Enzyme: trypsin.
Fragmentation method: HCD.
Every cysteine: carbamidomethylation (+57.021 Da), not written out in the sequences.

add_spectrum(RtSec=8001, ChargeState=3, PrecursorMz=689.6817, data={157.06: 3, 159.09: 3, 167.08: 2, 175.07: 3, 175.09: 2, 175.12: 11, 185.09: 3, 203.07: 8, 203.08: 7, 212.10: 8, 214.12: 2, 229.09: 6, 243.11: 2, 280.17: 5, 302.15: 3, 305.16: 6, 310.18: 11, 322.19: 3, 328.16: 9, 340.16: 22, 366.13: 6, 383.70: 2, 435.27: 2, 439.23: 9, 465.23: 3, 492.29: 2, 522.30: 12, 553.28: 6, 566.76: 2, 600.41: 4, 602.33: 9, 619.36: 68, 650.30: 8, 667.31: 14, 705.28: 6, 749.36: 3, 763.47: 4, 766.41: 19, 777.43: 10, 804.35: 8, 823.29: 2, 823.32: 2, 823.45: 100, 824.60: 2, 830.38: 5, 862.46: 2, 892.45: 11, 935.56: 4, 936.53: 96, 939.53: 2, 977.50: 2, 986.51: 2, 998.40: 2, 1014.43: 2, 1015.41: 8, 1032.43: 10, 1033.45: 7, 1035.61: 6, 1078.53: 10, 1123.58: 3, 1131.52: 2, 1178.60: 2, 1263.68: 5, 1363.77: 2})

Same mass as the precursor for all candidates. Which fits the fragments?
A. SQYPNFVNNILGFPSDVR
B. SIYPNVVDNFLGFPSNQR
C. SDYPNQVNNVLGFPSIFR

C, SDYPNQVNNVLGFPSIFR.

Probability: 99%
Assigned peaks: 175.12 = y1+, 322.19 = y2+, 435.27 = y3+, 522.30 = y4+, 619.36 = y5+, 310.18 = y5++, 823.45 = y7+, 936.53 = y8+, 1035.61 = y9+, 1263.68 = y11+, 203.07 = b2+, 366.13 = b3+, 705.28 = b6+, 804.35 = b7+, 1032.43 = b9+, 305.16 = y2-NH3+, 602.33 = y5-NH3+, 1014.43 = b9-H2O+, 1015.41 = b9-NH3+, 175.07 = a2+, 167.08 = int. PS-H2O, 185.09 = int. PS, 212.10 = int. PN, 214.12 = int. VN, 229.09 = int. NN, 243.11 = int. NQ, 302.15 = int. GFP, 328.16 = int. VNN, 340.16 = int. PNQ, 439.23 = int. PNQV, 553.28 = int. PNQVN, 667.31 = int. PNQVNN